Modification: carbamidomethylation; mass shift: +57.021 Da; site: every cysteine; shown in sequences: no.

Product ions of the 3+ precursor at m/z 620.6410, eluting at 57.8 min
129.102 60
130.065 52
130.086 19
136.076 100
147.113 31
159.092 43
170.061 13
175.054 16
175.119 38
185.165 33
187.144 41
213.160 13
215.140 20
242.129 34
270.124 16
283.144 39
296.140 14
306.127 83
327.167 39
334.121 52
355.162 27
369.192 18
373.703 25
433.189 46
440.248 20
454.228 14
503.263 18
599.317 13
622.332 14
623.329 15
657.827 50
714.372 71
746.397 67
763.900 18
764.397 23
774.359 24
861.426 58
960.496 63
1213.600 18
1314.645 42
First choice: M[Oxidation]WVLTN[Ammonia-loss]GVVDSRPCVK
Reliability: moderate
Could also be: MW[Oxidation]VLTN[Ammonia-loss]GVVDSRPCVK - very low
The fragments leave the site open.
Annotated peaks (top candidate): [(129.102, "y1-18"), (130.086, "y1-17"), (147.113, "y1"), (159.092, "immonium W"), (185.165, "int(VL-28)"), (187.144, "int(LT-28)"), (213.160, "int(VL)"), (215.140, "int(LT)"), (270.124, "b2-64"), (306.127, "a2"), (334.121, "b2"), (355.162, "int(TN[Ammonia-loss]GV)"), (369.192, "b3-64"), (373.703, "y6^2"), (433.189, "b3"), (503.263, "y4"), (657.827, "y12^2"), (714.372, "y13^2"), (746.397, "y6"), (763.900, "y14^2"), (764.397, "y14^2 M+1"), (861.426, "y7"), (960.496, "y8"), (1213.600, "y11"), (1314.645, "y12")]

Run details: Sample species: Dreissena polymorpha. Proteins were subjected to digestion with trypsin. Recorded on Q Exactive HF.